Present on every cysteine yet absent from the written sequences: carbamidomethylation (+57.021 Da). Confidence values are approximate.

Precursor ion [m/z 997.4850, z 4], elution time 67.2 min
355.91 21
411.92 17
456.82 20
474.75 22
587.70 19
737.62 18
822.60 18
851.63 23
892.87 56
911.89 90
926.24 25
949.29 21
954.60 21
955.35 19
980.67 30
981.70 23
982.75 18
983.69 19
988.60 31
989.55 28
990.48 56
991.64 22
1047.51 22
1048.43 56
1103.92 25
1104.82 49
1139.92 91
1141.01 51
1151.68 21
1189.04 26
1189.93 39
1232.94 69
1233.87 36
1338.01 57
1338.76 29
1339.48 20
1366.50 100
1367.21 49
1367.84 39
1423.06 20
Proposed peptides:
  GSEEALQNAAATIGPISVAIDAGHSSFQLYHNGVYNER 90%
Modified residues: none | Formula: C173H264N50O59 | Calculated monoisotopic mass: 3985.9195 Da | Mass error: -2.1 ppm | Share of listed intensity explained: 38% | Backbone bonds with an ion: 12 of 37 | Source protein: Cathepsin L (A0A913XHW7) | Protein's organism: Exaiptasia diaphana | Order not fixed by the main ion series: G1-T12, P15-I16, D21-G23, H24-L29, N32-R38
Assignments:
m/z 851.63: y7
m/z 926.24: y15^2
m/z 954.60: y16^2 or b10-NH3
m/z 988.60: y8
m/z 1047.51: y18^2
m/z 1103.92: y19^2
m/z 1139.92: y20^2
m/z 1151.68: y9
m/z 1189.04: y21^2
m/z 1232.94: y22^2
m/z 1338.01: y24^2
m/z 1366.50: y25^2
m/z 1423.06: y26^2

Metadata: Species sampled: Exaiptasia diaphana. Recorded for this sample: material: host tissue fraction (symbionts removed). For digestion, trypsin was used. Tandem mass spectra were obtained on Orbitrap Fusion Lumos by means of HCD fragmentation. Fragment masses are of low resolution, good to about 0.5 m/z.